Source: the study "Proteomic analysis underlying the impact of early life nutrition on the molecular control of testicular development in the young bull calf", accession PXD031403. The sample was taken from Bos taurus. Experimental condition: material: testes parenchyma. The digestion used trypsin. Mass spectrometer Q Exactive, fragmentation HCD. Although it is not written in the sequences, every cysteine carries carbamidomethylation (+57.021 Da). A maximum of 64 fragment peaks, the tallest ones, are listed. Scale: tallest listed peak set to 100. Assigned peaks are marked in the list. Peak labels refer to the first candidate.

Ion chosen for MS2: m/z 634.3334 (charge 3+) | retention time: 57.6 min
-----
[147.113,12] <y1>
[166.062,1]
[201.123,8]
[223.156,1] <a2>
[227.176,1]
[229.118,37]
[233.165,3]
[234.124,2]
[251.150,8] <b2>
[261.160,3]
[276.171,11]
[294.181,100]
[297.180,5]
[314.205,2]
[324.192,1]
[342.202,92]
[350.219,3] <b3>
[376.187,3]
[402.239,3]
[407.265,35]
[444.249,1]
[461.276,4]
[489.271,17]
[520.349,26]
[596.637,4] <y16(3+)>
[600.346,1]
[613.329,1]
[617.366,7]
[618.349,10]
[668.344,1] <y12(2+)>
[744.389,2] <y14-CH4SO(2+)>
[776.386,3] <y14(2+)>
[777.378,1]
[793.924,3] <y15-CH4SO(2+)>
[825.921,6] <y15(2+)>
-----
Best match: LHVTDTGVGM[Oxidation]TREELVK 0.75; anything else 0.25
Observed mass: 1899.978 Da